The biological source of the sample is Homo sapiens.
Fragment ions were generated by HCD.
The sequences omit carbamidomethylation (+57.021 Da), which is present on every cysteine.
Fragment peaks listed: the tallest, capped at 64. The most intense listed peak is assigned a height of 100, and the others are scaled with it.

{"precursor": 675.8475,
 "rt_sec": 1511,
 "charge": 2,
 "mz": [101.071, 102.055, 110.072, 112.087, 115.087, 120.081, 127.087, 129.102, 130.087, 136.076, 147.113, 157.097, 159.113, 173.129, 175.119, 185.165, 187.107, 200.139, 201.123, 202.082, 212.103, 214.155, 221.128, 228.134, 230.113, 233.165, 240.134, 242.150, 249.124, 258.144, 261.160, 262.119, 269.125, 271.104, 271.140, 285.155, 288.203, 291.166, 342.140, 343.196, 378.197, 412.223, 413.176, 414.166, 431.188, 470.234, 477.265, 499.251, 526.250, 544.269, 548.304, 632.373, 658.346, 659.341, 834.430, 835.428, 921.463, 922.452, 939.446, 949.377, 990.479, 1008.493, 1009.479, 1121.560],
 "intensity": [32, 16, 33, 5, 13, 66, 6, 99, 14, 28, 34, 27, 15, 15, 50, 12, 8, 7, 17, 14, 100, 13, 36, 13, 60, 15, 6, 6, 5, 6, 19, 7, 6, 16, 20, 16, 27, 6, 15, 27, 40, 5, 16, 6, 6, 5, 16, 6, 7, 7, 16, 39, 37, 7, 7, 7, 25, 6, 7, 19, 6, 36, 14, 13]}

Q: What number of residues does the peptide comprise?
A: Residue count: 14.

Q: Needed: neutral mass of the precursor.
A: The neutral mass is 1349.680 Da, from (m/z − 1.00728) × 2.

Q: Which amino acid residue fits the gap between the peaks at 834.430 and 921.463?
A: They sit 87.033 apart, and that matches serine (S) (residue mass 87.032).

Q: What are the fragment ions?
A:
m/z 147.113: y1 +K
m/z 291.166: y3 +GS
m/z 378.197: y4 +S
m/z 477.265: y5 +V
m/z 548.304: y6 +A
m/z 834.430: y9 +GTQ
m/z 921.463: y10 +S
m/z 1008.493: y11 +S
m/z 230.113: b2 +[Carbamyl]-SV
m/z 343.196: b3 +L
m/z 129.102: y1-18
m/z 130.087: y1-17
m/z 658.346: y7-18
m/z 659.341: y7-17
m/z 990.479: y11-18
m/z 212.103: b2-18
m/z 412.223: b4-18
m/z 499.251: b5-18
m/z 240.134: int AVS-18
m/z 258.144: int AVS
m/z 101.071: Imm-Q
m/z 835.428: y9 isotope

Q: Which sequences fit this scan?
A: [Carbamyl]-SVLSSGTQAVSGSK (prob. 99%)

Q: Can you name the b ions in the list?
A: b2 and b3.